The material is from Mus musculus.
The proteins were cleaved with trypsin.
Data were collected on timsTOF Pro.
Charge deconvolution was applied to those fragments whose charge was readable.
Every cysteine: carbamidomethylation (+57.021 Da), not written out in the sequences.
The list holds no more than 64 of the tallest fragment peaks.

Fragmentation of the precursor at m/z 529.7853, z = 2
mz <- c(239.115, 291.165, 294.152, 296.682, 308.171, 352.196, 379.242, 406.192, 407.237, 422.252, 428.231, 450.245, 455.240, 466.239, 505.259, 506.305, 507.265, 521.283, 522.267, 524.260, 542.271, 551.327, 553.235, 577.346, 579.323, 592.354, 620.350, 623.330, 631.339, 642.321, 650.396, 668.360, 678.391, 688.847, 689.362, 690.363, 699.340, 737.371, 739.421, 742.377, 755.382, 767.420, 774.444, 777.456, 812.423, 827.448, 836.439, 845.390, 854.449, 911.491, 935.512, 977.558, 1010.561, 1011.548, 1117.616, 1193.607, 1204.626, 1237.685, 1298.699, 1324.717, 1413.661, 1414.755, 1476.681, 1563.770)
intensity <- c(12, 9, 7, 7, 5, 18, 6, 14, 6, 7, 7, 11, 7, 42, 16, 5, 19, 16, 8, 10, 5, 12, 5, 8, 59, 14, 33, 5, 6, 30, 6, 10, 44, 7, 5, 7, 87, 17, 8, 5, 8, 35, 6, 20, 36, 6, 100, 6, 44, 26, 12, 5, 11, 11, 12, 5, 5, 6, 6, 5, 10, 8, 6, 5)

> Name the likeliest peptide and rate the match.
  VNVHGIFSVS (confidence 98%)

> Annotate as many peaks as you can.
308.17 = int(HGI), 407.24 = int(VHGI), 422.25 = a4+, 450.25 = b4+, 455.24 = int(HGIF), 507.27 = b5+, 592.35 = a6+, 620.35 = b6+, 739.42 = a7+, 767.42 = b7+, 836.44 = b8-H2O+, 854.45 = b8+, 935.51 = b9-H2O+

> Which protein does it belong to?
Heat shock 70 kDa protein 4 (Hspa4, Q61316), residues 484 to 493.

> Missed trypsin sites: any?
It has none.

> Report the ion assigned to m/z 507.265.
m/z 507.265, ion b5+, the first 5 residues (VNVHG), charge 1+.

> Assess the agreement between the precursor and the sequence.
m/z (calc) = 529.7851; error = +0.4 ppm.